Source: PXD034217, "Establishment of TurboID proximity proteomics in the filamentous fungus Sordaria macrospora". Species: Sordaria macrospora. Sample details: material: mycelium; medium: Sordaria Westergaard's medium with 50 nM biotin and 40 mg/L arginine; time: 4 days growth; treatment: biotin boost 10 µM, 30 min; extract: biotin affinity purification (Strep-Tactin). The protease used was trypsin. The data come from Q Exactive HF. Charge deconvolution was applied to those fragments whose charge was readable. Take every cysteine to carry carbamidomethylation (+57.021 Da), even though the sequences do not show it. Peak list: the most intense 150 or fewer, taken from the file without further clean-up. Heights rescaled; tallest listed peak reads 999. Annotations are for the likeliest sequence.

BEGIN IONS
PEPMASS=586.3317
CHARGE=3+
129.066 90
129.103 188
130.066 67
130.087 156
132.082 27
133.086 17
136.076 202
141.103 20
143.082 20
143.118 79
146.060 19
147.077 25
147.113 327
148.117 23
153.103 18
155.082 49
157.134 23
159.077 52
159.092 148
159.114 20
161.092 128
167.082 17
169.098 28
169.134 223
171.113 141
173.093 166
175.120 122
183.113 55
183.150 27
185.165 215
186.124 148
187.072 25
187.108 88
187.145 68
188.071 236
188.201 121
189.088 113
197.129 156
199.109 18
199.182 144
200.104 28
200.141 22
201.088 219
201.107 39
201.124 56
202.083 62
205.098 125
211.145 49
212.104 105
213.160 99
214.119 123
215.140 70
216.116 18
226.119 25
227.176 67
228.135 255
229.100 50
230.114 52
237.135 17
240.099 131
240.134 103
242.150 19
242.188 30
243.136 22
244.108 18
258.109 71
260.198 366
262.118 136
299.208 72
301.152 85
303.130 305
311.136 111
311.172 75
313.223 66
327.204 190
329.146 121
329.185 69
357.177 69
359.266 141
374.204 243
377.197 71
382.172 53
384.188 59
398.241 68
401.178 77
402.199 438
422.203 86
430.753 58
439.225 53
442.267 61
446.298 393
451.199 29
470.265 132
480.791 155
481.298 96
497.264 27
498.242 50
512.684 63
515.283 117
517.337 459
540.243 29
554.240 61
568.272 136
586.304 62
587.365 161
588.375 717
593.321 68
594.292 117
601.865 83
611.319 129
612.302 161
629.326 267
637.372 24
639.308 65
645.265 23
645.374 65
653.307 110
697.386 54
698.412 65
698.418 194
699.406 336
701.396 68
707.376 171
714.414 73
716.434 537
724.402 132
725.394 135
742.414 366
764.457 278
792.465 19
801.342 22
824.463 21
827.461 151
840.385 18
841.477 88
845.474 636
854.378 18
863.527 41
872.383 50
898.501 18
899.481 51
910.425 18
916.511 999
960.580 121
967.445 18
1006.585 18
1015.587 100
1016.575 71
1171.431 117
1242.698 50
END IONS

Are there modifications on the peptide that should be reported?
No, none to report.

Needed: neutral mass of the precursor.
From (m/z − 1.00728) × 3 we get 1755.973 Da.

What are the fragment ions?
* 147.113 = y1 +K
* 260.198 = y2 +L
* 359.266 = y3 +V
* 446.298 = y4 +S
* 517.337 = y5 +A
* 588.375 = y6 +A
* 716.434 = y7 +Q
* 845.474 = y8 +E
* 916.511 = y9 +A
* 1015.587 = y10 +V
* 1242.698 = y13 +GGL
* 189.088 = b2 +TS
* 303.130 = b3 +N
* 402.199 = b4 +V
* 515.283 = b5 +I
* 629.326 = b7 +GG
* 742.414 = b8 +L
* 841.477 = b9 +V
* 129.103 = y1-H2O
* 130.087 = y1-NH3
* 242.188 = y2-H2O
* 215.140 = y4-NH3^2
* 698.418 = y7-H2O
* 699.406 = y7-NH3
* 827.461 = y8-H2O
* 898.501 = y9-H2O
* 899.481 = y9-NH3
* 384.188 = b4-H2O
* 611.319 = b7-H2O
* 612.302 = b7-NH3
* 724.402 = b8-H2O
* 161.092 = a2
* 374.204 = a4
* 714.414 = a8
* 143.082 = internal AA
* 143.118 = internal IG-CO
* 159.077 = internal AS
* 159.114 = internal SV-CO
* 169.098 = internal SV-H2O
* 171.113 = internal IG
* 173.093 = internal AE-CO
* 185.165 = internal VI-CO
* 186.124 = internal NV-CO
* 187.108 = internal SV
* 200.104 = internal QA
* 201.088 = internal AE
* 202.083 = internal SN
* 212.104 = internal AAS-H2O
* 213.160 = internal VI
* 214.119 = internal NV
* 228.135 = internal IGG
* 230.114 = internal AAS
* 240.099 = internal EQ-H2O
* 258.109 = internal EQ
* 301.152 = internal SNV
* 311.136 = internal AEQ-H2O
* 327.204 = internal NVI
* 329.146 = internal AEQ
* 329.185 = internal AASV
* 148.117 = y1 isotope

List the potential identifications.
TSNVIGGLVAEQAASVLK (high)

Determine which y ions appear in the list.
y1, y2, y3, y4, y5, y6, y7, y8, y9, y10 and y13.

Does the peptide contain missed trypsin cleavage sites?
Missed cleavages: none.